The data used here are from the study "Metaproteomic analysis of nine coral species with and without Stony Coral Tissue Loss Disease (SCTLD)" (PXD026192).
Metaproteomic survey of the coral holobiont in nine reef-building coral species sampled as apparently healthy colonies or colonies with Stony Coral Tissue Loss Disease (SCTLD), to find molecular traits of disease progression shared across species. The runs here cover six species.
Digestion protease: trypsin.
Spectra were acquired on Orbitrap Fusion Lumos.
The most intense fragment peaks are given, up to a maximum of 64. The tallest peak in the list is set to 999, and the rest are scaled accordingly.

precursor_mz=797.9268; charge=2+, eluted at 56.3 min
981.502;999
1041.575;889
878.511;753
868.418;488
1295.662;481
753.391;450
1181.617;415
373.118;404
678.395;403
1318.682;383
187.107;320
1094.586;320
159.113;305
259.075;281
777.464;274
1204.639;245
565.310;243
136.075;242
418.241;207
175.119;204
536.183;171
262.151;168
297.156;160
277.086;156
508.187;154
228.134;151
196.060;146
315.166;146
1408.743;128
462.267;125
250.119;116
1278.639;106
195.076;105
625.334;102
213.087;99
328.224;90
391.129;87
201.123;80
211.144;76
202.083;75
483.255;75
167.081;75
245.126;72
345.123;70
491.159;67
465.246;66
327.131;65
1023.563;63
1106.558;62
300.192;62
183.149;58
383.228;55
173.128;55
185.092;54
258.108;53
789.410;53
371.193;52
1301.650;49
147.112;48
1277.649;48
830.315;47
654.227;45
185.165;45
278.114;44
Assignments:
136.08  Imm-Y
159.11  a2
173.13  SI-28 internal
175.12  y1
187.11  b2
201.12  SI internal
202.08  NS internal
228.13  IN internal
245.13  y2-17
262.15  y2
297.16  INS-18 internal
300.19  b3
315.17  INS internal
462.27  y4
483.26  b5-18
625.33  y5
753.39  y6
789.41  precursor-17(2+)
868.42  y7
981.50  y8
1094.59  y9
1181.62  y10
1277.65  y11-18
1278.64  y11-17
1295.66  y11
1408.74  y12
Rank 1: SVINSIIDQYSISR - 0.99
Modifications: none
Monoisotopic mass: 1593.8362 Da
Precursor mass error: +1.8 ppm
Matched intensity: 48%
Cleavages seen: 11 of 13
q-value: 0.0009
Order taken from the database: S1-V2, S11-I12